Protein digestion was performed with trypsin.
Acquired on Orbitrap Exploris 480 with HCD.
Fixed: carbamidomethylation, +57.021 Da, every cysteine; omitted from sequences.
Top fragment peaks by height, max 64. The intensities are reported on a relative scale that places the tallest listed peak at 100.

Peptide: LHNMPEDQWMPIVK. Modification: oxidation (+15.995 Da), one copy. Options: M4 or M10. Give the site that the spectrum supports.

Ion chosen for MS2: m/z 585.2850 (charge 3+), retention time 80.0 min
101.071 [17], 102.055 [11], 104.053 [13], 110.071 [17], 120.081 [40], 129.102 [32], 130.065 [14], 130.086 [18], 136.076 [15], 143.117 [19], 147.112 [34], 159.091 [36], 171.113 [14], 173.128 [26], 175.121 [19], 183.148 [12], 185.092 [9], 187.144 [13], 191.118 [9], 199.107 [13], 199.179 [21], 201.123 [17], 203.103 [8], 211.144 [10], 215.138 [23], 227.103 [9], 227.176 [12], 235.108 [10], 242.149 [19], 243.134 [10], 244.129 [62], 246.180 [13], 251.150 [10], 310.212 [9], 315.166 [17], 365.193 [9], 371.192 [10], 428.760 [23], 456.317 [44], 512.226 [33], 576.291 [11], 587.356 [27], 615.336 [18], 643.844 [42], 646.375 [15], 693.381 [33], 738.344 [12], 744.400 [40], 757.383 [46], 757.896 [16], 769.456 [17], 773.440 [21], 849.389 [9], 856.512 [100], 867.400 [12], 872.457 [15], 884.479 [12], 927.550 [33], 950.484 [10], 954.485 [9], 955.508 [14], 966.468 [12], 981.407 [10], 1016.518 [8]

The residue carrying it is M4: LHNM[+15.9949]PEDQWMPIVK. Supporting ion data: b_4 at 512.226, y_5 at 587.356 and y_6 at 773.440. Fit: M4, not M10.

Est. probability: 0.99
Peak assignments:
147.112,y_1
246.180,y_2
456.317,y_4
587.356,y_5
773.440,y_6
1016.518,y_8
251.150,b_2
365.193,b_3
512.226,b_4
981.407,b_8
129.102,y_1-18
130.086,y_1-17
310.212,PIV internal
101.071,immonium Q
102.055,immonium E
104.053,immonium M
110.071,immonium H
159.091,immonium W
Probably mixed in: SGVAPISLVAEK [z=2] - b_3 244.129, b_4 315.166, y_6 646.375, y_8 856.512, y_9 927.550